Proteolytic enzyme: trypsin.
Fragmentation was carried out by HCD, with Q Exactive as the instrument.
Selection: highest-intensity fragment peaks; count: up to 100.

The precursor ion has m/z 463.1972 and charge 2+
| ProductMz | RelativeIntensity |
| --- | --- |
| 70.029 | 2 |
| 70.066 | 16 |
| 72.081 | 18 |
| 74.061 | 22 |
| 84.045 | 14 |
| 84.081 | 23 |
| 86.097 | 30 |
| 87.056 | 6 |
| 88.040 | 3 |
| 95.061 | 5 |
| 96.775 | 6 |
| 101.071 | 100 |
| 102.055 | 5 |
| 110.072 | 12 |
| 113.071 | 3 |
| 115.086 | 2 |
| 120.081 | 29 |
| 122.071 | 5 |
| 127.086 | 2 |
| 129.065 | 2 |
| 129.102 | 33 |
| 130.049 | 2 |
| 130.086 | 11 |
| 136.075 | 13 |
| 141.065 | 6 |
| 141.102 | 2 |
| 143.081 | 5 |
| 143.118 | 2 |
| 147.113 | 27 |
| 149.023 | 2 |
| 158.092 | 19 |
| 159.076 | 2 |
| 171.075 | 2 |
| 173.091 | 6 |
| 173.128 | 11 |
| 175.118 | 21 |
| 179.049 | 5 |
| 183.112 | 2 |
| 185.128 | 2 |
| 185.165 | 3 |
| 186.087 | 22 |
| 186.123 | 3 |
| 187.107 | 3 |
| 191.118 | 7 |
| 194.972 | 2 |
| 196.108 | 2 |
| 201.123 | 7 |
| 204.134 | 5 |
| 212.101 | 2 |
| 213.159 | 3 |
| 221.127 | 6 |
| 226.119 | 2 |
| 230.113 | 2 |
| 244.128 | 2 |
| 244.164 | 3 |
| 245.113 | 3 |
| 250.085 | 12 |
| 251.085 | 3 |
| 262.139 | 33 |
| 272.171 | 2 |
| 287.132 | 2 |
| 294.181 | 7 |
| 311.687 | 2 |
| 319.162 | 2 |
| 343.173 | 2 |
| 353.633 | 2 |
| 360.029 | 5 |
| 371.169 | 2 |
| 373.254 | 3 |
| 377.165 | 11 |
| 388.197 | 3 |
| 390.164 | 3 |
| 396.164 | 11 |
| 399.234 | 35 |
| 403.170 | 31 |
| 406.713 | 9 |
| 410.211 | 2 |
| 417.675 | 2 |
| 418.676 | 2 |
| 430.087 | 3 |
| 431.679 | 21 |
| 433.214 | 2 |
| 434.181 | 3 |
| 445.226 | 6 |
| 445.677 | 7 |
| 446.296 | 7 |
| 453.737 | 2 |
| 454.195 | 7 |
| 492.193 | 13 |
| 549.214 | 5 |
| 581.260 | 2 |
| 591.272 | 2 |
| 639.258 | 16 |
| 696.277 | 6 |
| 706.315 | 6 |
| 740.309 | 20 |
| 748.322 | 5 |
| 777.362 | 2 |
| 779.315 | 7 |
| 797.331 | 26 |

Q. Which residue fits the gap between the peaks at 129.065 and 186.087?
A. The gap amounts to 57.022; the matching residue is glycine (G) at residue mass 57.021.

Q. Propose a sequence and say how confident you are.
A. [+57.0215]-AGTFDDDK (highly likely, 85%) or other (less likely, 15%)

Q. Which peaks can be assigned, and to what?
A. 101.071 = a(1), 262.139 = y(2), 129.102 = y(1)-H2O, 120.081 = imm F, 147.113 = y(1), 797.331 = y(7), 84.081 = imm K-NH3, 74.061 = imm T, 186.087 = b(2), 740.309 = y(6), 158.092 = a(2), 639.258 = y(5), 492.193 = y(4), 130.086 = y(1)-NH3, 377.165 = y(3), 779.315 = y(7)-H2O, 454.195 = precursor-H2O++, 88.040 = imm D, 245.113 = y(2)-NH3, 390.164 = y(7)-H2O++, 244.128 = y(2)-H2O, 129.065 = b(1), 287.132 = b(3)